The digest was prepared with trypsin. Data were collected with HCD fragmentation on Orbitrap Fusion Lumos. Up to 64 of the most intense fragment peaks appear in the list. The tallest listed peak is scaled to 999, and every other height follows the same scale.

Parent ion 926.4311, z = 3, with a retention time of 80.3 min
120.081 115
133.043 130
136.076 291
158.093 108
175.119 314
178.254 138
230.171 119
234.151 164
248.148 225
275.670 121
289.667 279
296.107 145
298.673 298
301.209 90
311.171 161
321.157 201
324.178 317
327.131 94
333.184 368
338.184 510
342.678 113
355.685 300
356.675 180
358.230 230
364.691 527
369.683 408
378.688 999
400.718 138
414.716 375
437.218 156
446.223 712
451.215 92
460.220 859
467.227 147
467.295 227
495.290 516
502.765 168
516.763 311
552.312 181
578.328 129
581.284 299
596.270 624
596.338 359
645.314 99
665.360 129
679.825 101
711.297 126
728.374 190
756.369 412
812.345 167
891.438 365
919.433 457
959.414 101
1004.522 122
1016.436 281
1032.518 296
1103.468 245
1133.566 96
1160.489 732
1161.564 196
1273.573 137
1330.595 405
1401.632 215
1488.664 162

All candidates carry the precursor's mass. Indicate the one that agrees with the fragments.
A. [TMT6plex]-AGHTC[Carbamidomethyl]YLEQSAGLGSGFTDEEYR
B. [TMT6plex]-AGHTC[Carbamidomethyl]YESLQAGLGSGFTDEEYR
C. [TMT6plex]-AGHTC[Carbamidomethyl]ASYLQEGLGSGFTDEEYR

Which one? A, [TMT6plex]-AGHTC[Carbamidomethyl]YLEQSAGLGSGFTDEEYR. Matches (b and y ions) = 29 for A, 23 for B and 20 for C.

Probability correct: 99%
Marked peaks:
  378.688 b(5)^2
  460.220 b(6)^2
  1160.489 y(10)
  596.270 y(4)
  495.290 b(3)
  338.184 y(2)
  919.433 b(6)
  756.369 b(5)
  369.683 b(5)-18^2
  1330.595 y(12)
  891.438 a(6)
  596.338 b(4)
  175.119 y(1)
  516.763 b(7)^2
  581.284 b(8)^2
  298.673 b(4)^2
  1032.518 b(7)
  136.076 immonium Y
  1016.436 y(8)
  289.667 b(4)-18^2
  1103.468 y(9)
  358.230 b(2)
  467.295 a(3)
  248.148 b(3)^2
  1401.632 y(13)
  321.157 y(2)-17
  1161.564 b(8)
  728.374 a(5)
  812.345 y(6)
  1488.664 y(14)
  467.227 y(3)
  1273.573 y(11)
  133.043 immonium C(cam)
  578.328 b(4)-18
  711.297 y(5)
  1004.522 a(7)
  230.171 tag ion
  120.081 immonium F
  158.093 y(1)-17
  679.825 b(10)-18^2
  959.414 y(7)
  645.314 b(9)^2
  1133.566 a(8)
  451.215 b(6)-18^2
  301.209 b(1)